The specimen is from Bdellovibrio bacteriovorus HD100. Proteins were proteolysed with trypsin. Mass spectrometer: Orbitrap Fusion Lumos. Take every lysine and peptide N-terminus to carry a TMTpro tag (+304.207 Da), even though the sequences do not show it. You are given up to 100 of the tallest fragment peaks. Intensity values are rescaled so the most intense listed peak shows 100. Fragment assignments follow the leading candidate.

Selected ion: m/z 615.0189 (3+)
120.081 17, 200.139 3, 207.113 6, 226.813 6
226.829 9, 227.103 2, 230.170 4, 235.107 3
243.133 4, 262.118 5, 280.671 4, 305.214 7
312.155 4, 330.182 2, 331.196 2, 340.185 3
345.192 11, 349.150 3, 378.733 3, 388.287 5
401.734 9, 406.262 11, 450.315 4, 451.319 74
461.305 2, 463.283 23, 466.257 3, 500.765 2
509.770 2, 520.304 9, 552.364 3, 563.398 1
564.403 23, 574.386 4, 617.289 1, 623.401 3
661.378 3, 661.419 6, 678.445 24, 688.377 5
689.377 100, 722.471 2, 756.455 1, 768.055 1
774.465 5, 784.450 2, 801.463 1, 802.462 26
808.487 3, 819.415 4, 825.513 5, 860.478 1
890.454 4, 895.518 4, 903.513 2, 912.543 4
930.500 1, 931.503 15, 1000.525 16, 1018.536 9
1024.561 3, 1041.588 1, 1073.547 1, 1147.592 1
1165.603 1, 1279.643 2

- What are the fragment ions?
  y1 +K: 451.319
y2 +I: 564.403
y3 +N: 678.445
y4 +F: 825.513
y5 +S: 912.543
y6 +E: 1041.588
b1 +T: 406.262
b2 +G: 463.283
b4 +PE: 689.377
b5 +I: 802.462
b6 +E: 931.503
b7 +S: 1018.536
b8 +F: 1165.603
b9 +N: 1279.643
y3-NH3: 661.419
y4-NH3: 808.487
y5-NH3: 895.518
y6-NH3: 1024.561
b5-H2O: 784.450
b7-H2O: 1000.525
b8-H2O: 1147.592
a4: 661.378
a5: 774.465
a6: 903.513
internal-SF-CO: 207.113
internal-PE: 227.103
internal-SF: 235.107
internal-EI: 243.133
internal-FN: 262.118
internal-PEI: 340.185
internal-SFN: 349.150
imm. F: 120.081
intact tag: 305.214

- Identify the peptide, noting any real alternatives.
  TGPEIESFNIK
Match confidence: 99%
Lower-ranked matches: none in contention

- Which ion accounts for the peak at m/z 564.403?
  The identity of the m/z 564.403 peak is y2: the last 2 residues (IK), charge 1+.